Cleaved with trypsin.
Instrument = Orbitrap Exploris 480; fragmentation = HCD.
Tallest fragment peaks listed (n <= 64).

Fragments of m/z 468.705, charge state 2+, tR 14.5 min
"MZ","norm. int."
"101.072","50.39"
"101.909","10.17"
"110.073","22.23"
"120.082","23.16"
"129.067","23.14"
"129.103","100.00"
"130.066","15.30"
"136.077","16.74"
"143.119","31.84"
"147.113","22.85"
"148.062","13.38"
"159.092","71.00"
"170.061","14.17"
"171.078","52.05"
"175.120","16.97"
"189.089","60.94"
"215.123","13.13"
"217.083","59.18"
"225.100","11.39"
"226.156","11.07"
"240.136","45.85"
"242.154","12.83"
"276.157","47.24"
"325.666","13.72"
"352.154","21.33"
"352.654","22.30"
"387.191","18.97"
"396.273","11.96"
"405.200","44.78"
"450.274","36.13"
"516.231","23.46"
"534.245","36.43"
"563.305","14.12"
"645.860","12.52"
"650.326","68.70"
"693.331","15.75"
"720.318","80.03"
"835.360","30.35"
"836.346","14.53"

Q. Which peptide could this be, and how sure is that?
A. TDWEEKE (confidence 99%)

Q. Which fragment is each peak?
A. 720.318 (y5); 159.092 (W immonium); 189.089 (a2); 217.083 (b2); 276.157 (y2); 405.200 (y3); 534.245 (y4); 835.360 (y6); 516.231 (y4-H2O); 352.154 (y5-NH3++); 387.191 (y3-H2O); 148.062 (y1)

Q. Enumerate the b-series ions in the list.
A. b2.

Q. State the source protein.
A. Biotin attachment protein (C3Y92_14700, A0A4P6HNQ0, Solidesulfovibrio carbinolicus), residues 210 to 216.

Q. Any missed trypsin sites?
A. 1 left uncut: after K6.